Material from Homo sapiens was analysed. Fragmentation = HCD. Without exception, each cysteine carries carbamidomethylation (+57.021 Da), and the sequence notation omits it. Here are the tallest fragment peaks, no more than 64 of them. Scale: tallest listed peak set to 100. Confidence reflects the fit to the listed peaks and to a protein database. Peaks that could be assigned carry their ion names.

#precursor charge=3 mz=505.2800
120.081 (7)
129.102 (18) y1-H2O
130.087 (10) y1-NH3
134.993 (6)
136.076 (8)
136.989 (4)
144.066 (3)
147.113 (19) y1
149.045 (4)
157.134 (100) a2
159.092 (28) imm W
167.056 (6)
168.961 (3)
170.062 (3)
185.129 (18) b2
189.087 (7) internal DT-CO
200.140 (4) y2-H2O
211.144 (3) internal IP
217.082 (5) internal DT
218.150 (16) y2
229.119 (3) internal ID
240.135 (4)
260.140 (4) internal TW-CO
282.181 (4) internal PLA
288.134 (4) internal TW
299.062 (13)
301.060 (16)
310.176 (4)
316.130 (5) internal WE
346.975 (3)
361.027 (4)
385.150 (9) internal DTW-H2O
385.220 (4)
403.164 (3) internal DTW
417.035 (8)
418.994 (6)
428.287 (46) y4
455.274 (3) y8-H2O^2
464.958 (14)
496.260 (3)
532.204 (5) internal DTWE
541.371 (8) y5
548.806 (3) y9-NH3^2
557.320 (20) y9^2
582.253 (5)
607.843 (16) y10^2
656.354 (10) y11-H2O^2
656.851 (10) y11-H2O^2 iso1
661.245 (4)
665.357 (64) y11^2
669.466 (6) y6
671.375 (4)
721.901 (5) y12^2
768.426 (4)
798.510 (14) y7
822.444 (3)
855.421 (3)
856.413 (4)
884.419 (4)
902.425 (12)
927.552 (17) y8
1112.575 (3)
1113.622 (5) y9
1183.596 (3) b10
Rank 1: AIDTWEEKIPLAK
Probability correct: 99%
Could also be: none found
Formula: C70H112N16O21; Calculated mass: 1512.8188 Da; Explained intensity: 75%; Backbone bonds with an ion: 12 of 12; Protein match: Outer dynein arm-docking complex subunit 4 (ODAD4, Q96NG3); Location: 379-391; Organism: Homo sapiens; Measured neutral mass: 1512.818 Da; Residues the ladder does not order: none